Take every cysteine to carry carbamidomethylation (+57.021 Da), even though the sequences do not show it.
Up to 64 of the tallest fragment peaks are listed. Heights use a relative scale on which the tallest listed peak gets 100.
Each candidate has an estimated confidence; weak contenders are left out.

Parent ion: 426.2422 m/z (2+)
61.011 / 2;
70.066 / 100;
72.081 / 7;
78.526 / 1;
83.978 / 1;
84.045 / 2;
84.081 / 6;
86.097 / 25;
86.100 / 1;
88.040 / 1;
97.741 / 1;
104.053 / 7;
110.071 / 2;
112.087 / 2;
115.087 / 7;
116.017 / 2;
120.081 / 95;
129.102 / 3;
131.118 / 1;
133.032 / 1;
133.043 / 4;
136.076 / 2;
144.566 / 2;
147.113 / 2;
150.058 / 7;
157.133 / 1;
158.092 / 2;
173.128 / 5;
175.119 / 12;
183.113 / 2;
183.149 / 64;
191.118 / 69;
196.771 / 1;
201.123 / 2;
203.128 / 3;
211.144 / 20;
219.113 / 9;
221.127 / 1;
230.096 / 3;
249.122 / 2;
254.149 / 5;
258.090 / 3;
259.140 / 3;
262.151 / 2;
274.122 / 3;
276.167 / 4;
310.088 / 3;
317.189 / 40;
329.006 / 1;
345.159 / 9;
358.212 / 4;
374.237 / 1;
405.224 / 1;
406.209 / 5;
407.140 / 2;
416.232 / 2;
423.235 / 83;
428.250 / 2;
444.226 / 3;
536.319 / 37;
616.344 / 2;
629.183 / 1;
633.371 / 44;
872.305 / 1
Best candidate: AFPIFTR
Est. probability: 0.99
Alternatives: none
Calculated mass: 850.4701 Da | Precursor mass error: -0.3 ppm | Precursor neutral mass: 850.470 Da | Residues whose order the peaks leave open: A1-F2
Interpreted peaks: 70.07: P immonium, 120.08: F immonium, 423.24: y3, 191.12: a2, 183.15: internal-PI-CO, 633.37: y5, 317.19: y5^2+, 536.32: y4, 86.10: L/I immonium, 211.14: internal-PI, 175.12: y1, 219.11: b2, 406.21: y3-NH3, 358.21: internal-FPI, 276.17: y2, 259.14: y2-NH3, 112.09: R-NH3 immonium, 616.34: y5-NH3, 158.09: y1-NH3, 249.12: internal-FT, 405.22: y3-H2O, 221.13: internal-FT-CO

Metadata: The sample analysed here came from Dicentrarchus labrax. Recorded for this sample: material: liver; time: 85 days of feeding. Peptides were generated by digestion with trypsin. Measured on Q Exactive.